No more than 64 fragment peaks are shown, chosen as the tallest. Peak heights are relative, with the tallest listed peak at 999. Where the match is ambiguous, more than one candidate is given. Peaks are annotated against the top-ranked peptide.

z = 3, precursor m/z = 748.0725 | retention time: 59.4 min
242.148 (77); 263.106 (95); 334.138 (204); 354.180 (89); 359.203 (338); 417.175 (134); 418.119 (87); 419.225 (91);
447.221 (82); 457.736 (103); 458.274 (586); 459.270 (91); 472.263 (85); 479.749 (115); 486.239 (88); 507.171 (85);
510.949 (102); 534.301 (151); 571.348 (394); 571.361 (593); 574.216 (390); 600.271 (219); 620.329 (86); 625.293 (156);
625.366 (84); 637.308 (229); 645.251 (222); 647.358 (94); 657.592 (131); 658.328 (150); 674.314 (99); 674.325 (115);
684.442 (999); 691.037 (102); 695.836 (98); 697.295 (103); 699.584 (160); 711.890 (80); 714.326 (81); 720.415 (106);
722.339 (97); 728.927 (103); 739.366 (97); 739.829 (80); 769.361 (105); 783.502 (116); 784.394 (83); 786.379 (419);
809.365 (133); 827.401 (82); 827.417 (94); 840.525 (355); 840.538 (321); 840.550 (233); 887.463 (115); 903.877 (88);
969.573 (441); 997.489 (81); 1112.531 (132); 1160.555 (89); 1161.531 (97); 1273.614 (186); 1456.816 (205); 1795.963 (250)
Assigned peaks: b3 334.138; y3 359.203; b4 447.221; y4 458.274; y5 571.361; b6 658.328; internal PYNLQ(+0.98)G 674.314; y6 684.442; b8-17 769.361; y7 783.502; b8 786.379; y8 840.525; y9 969.573; b11 1160.555; b12 1273.614; y13 1456.816; y17 1795.963
Top candidate: AFN(+0.98)LPNGAPYNLQ(+0.98)GVIIVPSR, 90%
Modifications: deamidation on N3 and deamidation on Q13
Theoretical neutral mass: 2241.1794 Da
Precursor mass error: +7.3 ppm
Protein match: Uncharacterized protein (D1631_15605, A0A3M7TKR8)
Residues whose order the peaks leave open: A1-N3, P5-N6, G7-A8, P9-N11, P19-R21

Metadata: Source species: Chryseobacterium nematophagum. Sample conditions: material: culture supernatant (secreted proteins); time: overnight culture; extract: TCA precipitation. The protein sample was treated with trypsin for digestion. Recorded on timsTOF HT.